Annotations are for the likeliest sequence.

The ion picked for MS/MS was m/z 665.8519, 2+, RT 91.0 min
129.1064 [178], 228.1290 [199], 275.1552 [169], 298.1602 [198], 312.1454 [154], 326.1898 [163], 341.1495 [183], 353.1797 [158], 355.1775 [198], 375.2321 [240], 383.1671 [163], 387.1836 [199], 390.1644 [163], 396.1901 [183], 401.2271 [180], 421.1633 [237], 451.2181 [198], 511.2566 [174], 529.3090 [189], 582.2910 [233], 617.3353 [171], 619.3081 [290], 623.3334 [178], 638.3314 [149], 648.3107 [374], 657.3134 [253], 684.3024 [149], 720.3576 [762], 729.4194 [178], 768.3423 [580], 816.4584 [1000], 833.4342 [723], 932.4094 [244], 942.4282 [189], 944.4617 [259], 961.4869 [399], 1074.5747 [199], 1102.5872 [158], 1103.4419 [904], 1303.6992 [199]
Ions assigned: 375.2321 y3 +SIR; 529.3090 y5 +GP; 729.4194 y7 +LS; 816.4584 y8 +S
Suggested sequence: QTDGISLSGPSIR
Estimated probability: 90%
Mods: none
Molecular formula: C55H95N17O21
Explained intensity: 14%
Cleavages seen: 4 of 12
Observed mass: 1329.689 Da
Residues whose order the peaks leave open: Q1-I5, L7-S8, G9-P10, S11-R13

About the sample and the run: Sediment microbial proteins extracted, stacking SDS-PAGE gel, in-gel trypsin digestion, C18 StageTip desalting, nanoLC C18 (75 µm x 15 cm) on TripleTOF 5600, searched against site metagenomes. Sample details: organism: marine sediment microbial community; material: marine sediment proteome. Proteolysis was carried out with trypsin. These spectra were measured on TripleTOF 5600.